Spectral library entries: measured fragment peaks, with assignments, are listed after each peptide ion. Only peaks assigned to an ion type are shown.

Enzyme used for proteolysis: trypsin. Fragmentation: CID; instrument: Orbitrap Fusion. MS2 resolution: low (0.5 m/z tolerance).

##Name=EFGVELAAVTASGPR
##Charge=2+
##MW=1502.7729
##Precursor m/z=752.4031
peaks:
272.2, 4 "y(2)"
329.2, 34 "y(3)"
334.1, 4 "b(3)"
405.2, 5 "a(4)"
415.2, 19 "b(4)-18"
416.2, 41 "y(4)"
417.1, 6 "y(4) 13C"
433.3, 12 "b(4)"
469.3, 4 "y(5)-18"
487.3, 49 "y(5)"
488.3, 8 "y(5) 13C"
534.3, 3 "a(5)"
544.3, 21 "b(5)-18"
562.2, 11 "b(5)"
570.3, 4 "y(6)-18"
588.4, 100 "y(6)"
589.4, 24 "y(6) 13C"
647.4, 4 "a(6)"
657.4, 25 "b(6)-18"
658.4, 7 "b(6)-18 13C"
669.5, 3 "y(7)-18"
675.4, 24 "b(6)"
676.4, 11 "b(6) 13C"
687.4, 77 "y(7)"
688.4, 22 "y(7) 13C"
718.4, 8 "a(7)"
728.4, 31 "b(7)-18"
729.5, 8 "b(7)-18 13C"
758.5, 16 "y(8)"
759.4, 8 "y(8) 13C"
799.4, 24 "b(8)-18"
800.4, 9 "b(8)-18 13C"
817.5, 24 "b(8)"
818.5, 11 "b(8) 13C"
829.5, 76 "y(9)"
830.5, 27 "y(9) 13C"
888.5, 3 "a(9)"
898.5, 17 "b(9)-18"
899.4, 6 "b(9)-18 13C"
916.5, 40 "b(9)"
917.5, 20 "b(9) 13C"
942.6, 37 "y(10)"
943.6, 17 "y(10) 13C"
999.5, 6 "b(10)-18"
1000.5, 5 "b(10)-18 13C"
1017.6, 17 "b(10)"
1018.6, 11 "b(10) 13C"
1053.6, 5 "y(11)-18"
1070.5, 12 "b(11)-18"
1071.6, 56 "y(11)"
1072.6, 23 "y(11) 13C"
1088.5, 13 "b(11)"
1089.6, 4 "b(11) 13C"
1157.6, 11 "b(12)-18"
1158.6, 5 "b(12)-18 13C"
1175.6, 22 "b(12)"
1176.6, 9 "b(12) 13C"
1227.7, 7 "y(13)"
1228.7, 3 "y(13) 13C"
Estimated probability: 99%

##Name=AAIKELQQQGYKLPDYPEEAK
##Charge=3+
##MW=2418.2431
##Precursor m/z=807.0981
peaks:
513.3, 11 "b(5)"
573.2, 17 "y(5)"
595.2, 11 "y(10)^2+"
626.4, 9 "b(6)"
705.4, 8 "y(12)^2+"
727.6, 16 "b(13)-18^2+"
736.4, 96 "y(6)"
737.5, 38 "y(6) 13C"
842.6, 44 "b(15)^2+"
930.5, 5 "y(8)-18"
948.5, 100 "y(8)"
949.4, 71 "y(8) 13C"
954.3, 23 "y(16)^2+"
1009.7, 12 "y(17)-18^2+"
1018.8, 42 "y(17)^2+"
1061.6, 33 "y(9)"
1062.6, 17 "y(9) 13C"
1083.0, 17 "y(18)^2+"
1101.9, 18 "b(19)^2+"
1137.3, 16 "b(20)^2+"
1230.7, 12 "b(11)"
1231.7, 10 "b(11) 13C"
Estimated probability: 99%

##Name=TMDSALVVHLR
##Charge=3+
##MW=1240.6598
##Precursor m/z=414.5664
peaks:
157.0, 8 "y(1)-18"
205.2, 16 "a(2)"
233.2, 9 "b(2)"
404.5, 3 "y(7)^2+"
447.9, 3 "y(8)^2+"
505.6, 100 "y(9)^2+"
524.3, 3 "y(4)"
571.0, 10 "y(10)^2+"
Estimated probability: 99%

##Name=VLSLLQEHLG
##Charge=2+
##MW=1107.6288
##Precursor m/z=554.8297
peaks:
185.1, 15 "a(2)"
213.2, 21 "b(2)"
282.3, 6 "b(3)-18"
300.2, 8 "b(3)"
326.2, 6 "y(3)"
395.4, 19 "b(4)-18"
396.2, 4 "b(4)-18 13C"
413.4, 10 "b(4)"
448.9, 16 "y(8)^2+"
455.3, 17 "y(4)"
456.2, 4 "y(4) 13C"
498.5, 9 "a(5)"
505.5, 11 "y(9)^2+"
508.4, 15 "b(5)-18"
517.4, 13 "b(9)^2+"
526.5, 27 "b(5)"
527.5, 5 "b(5) 13C"
546.0, 76 "prec-18^2+"
583.3, 35 "y(5)"
584.3, 10 "y(5) 13C"
636.4, 4 "b(6)-18"
654.5, 10 "b(6)"
655.6, 6 "b(6) 13C"
696.4, 35 "y(6)"
697.6, 11 "y(6) 13C"
809.5, 17 "y(7)"
810.5, 3 "y(7) 13C"
896.5, 100 "y(8)"
897.5, 44 "y(8) 13C"
920.5, 9 "b(8)"
1009.7, 4 "y(9)"
Estimated probability: 99%